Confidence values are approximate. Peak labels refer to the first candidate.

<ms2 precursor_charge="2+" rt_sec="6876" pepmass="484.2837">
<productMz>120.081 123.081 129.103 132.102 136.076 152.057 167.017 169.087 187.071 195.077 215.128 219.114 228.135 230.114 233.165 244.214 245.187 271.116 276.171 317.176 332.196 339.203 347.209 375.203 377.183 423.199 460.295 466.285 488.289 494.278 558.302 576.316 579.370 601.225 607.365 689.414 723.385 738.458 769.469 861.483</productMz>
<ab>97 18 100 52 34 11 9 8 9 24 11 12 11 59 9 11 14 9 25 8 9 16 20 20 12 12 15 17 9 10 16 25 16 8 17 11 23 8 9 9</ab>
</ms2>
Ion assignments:
132.10 → y1
245.19 → y2
738.46 → y6
230.11 → b2
377.18 → b3
576.32 → b5
723.39 → b6
558.30 → b5-H2O
332.20 → internal AFL
347.21 → internal FKA
460.30 → internal KAFL
494.28 → internal FKAF
120.08 → imm(F)
Peptide candidates:
* TQFKAFLI [near certain]
PTMs: none
Chemical formula: C48H74N10O11
Share of listed intensity explained: 44%
Backbone bonds with an ion: 5 of 7
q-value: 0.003
Protein's organism: Homo sapiens
Neutral mass: 966.553 Da
Residues the ladder does not order: T1-Q2, K4-A5

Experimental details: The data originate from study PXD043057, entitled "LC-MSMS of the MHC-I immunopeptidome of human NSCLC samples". Sample organism: Homo sapiens. Experimental condition: material: lung tumor tissue; clinical group: non-small cell lung carcinoma; extract: MHC class I immunoprecipitation (W6/32), eluted peptides. Protease: none. The peptides were measured on orbitrap.